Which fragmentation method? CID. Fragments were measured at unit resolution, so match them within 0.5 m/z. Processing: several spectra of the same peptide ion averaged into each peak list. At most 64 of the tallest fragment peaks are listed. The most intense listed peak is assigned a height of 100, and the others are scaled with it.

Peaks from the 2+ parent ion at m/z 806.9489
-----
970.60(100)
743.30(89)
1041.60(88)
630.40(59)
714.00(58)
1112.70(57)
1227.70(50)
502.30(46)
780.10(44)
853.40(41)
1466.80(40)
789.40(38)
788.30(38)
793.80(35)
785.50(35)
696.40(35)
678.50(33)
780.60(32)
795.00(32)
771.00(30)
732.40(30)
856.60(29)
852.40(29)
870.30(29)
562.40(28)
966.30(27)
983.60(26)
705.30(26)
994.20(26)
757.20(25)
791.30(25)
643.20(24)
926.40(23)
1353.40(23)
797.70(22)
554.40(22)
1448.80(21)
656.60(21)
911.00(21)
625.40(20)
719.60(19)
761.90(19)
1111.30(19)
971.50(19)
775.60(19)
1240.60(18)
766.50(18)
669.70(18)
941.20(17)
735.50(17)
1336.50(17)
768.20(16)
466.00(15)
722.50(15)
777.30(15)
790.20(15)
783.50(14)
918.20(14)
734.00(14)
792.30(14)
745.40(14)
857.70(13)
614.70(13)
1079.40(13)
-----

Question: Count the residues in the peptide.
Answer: Number of residues: 15.

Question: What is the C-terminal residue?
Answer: Residue: lysine (K).

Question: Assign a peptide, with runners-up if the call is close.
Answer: SVAQDAANILQEILK
Confidence: 0.99

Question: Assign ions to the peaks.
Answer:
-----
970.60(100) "y8"
743.30(89) "y6"
1041.60(88) "y9"
630.40(59) "y5"
714.00(58) "y13++"
1112.70(57) "y10"
1227.70(50) "y11"
502.30(46) "y4"
780.10(44) "?"
853.40(41) "b9-NH3"
1466.80(40) "b14"
789.40(38) "?"
788.30(38) "?"
793.80(35) "?"
785.50(35) "?"
696.40(35) "?"
678.50(33) "y12++"
780.60(32) "?"
795.00(32) "?"
771.00(30) "?"
732.40(30) "?"
856.60(29) "y7"
852.40(29) "b9-H2O"
870.30(29) "b9"
562.40(28) "?"
966.30(27) "?"
983.60(26) "b10"
705.30(26) "?"
994.20(26) "?"
757.20(25) "?"
791.30(25) "?"
643.20(24) "b7"
926.40(23) "?"
1353.40(23) "?"
797.70(22) "?"
554.40(22) "?"
1448.80(21) "b14-H2O"
656.60(21) "?"
911.00(21) "?"
625.40(20) "?"
719.60(19) "?"
761.90(19) "?"
1111.30(19) "?"
971.50(19) "y8 iso1"
775.60(19) "?"
1240.60(18) "b12"
766.50(18) "?"
669.70(18) "?"
941.20(17) "?"
735.50(17) "?"
1336.50(17) "?"
768.20(16) "?"
466.00(15) "?"
722.50(15) "?"
777.30(15) "?"
790.20(15) "?"
783.50(14) "?"
918.20(14) "?"
734.00(14) "?"
792.30(14) "?"
745.40(14) "?"
857.70(13) "y7 iso1"
614.70(13) "?"
1079.40(13) "?"
-----

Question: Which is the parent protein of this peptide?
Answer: Taz1-interacting factor 1 (taf1, O14261), residues 258 to 272.

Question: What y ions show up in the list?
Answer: y4, y5, y6, y7, y8, y9, y10, y11, y12 and y13.

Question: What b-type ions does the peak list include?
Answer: b7, b9, b10, b12 and b14.